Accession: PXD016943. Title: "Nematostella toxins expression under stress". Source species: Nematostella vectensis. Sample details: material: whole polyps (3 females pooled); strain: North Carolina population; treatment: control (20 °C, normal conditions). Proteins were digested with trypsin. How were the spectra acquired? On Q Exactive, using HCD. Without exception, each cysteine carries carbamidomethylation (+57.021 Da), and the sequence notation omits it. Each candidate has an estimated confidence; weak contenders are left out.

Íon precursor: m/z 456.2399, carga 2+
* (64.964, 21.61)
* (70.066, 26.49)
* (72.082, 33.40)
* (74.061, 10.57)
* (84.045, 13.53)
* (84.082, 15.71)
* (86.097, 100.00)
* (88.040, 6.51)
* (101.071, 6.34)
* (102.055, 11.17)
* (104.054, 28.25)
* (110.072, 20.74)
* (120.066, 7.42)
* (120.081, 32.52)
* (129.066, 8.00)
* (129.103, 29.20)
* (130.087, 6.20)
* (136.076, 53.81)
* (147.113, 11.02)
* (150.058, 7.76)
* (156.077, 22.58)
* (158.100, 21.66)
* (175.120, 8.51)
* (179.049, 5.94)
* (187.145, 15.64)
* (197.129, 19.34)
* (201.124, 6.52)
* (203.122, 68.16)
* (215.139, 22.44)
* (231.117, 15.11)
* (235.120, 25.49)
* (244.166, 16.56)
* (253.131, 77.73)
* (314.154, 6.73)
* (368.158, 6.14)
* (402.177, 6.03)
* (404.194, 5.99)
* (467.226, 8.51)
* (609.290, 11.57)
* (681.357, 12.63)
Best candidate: MVTIVDPH (prob. 99%)
Error: +7.7 ppm | Matched intensity: 64% | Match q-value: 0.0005 | From protein: Glucosidase II subunit alpha (NEMVEDRAFT_v1g238696, A7RJ81) | Protein positions: 404-411 | Protein's organism: Nematostella vectensis | Neutral mass: 910.465 Da | Residues whose order the peaks leave open: M1-V2, T3-I4
Annotated peaks:
70.066 → immonium P
72.082 → immonium V
74.061 → immonium T
86.097 → immonium L/I
88.040 → immonium D
104.054 → immonium M
110.072 → immonium H
156.077 → y1
187.145 → int. TI-CO
197.129 → int. TI-H2O
201.124 → int. VT
203.122 → a2
215.139 → int. TI
231.117 → b2
235.120 → y2-H2O
253.131 → y2
314.154 → b3-H2O
368.158 → y3
467.226 → y4
681.357 → y6